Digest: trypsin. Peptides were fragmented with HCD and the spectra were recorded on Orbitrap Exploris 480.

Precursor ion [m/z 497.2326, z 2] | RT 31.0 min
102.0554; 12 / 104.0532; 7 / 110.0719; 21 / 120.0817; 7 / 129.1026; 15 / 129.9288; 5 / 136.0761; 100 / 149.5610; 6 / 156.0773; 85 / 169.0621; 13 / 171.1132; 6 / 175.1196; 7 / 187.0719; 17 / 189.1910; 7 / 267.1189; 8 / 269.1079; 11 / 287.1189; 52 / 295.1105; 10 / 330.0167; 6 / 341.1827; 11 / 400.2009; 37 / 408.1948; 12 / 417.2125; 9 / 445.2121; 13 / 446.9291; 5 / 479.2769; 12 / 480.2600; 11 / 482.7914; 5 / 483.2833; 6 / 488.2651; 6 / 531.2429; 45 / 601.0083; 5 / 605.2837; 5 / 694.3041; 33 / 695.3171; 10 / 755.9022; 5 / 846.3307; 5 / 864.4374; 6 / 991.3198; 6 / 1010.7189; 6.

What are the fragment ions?
156.0773 y1 +H
287.1189 y2 +M
400.2009 y3 +I
531.2429 y4 +M
694.3041 y5 +Y
187.0719 b2 +EG
269.1079 y2-H2O
169.0621 b2-H2O
445.2121 b4-H2O
102.0554 a1
171.1132 internal GL
267.1189 internal YM-CO
295.1105 internal YM
408.1948 internal LYM
104.0532 imm. M
110.0719 imm. H
136.0761 imm. Y

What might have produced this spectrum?
  EGLYMIMH: 0.99

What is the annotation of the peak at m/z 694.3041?
The signal at m/z 694.3041 is annotated y5: the last 5 residues (YMIMH), charge 1+.

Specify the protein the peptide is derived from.
Small ribosomal subunit protein bS6 (rpsF, A0A1M6D3X8, Desulfofundulus thermosubterraneus), residues 57 to 64.